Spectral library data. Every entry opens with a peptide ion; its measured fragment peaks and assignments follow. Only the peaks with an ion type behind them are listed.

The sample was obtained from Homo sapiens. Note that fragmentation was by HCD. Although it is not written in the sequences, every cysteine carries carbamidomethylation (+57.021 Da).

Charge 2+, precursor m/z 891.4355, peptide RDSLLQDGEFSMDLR
112.087;2.6%[imm R-NH3] 120.081;6.7%[imm F] 157.108;2.8%[y1-H2O+]
158.092;3.2%[y1-NH3+] 175.119;18.8%[y1+] 255.108;2.6%[b2-NH3+]
271.177;5.6%[y2-NH3+] 272.135;7.6%[b2+] 288.203;100.0%[y2+]
386.203;2.2%[y3-NH3+] 585.336;3.7%[b5+] 713.396;3.5%[b6+]
768.370;3.2%[y6+] 811.395;6.2%[b7-NH3+] 828.421;30.6%[b7+]
882.422;4.6%[prec-H2O++] 882.917;20.7%[prec-NH3++] 954.433;23.5%[y8+]
1014.484;7.1%[b9+] 1069.458;3.7%[y9+] 1161.552;3.5%[b10+]
1197.517;2.7%[y10+] 1310.599;2.3%[y11+] 1477.633;4.4%[b13-NH3+]
1494.651;31.1%[b13+]
ID confidence: 0.99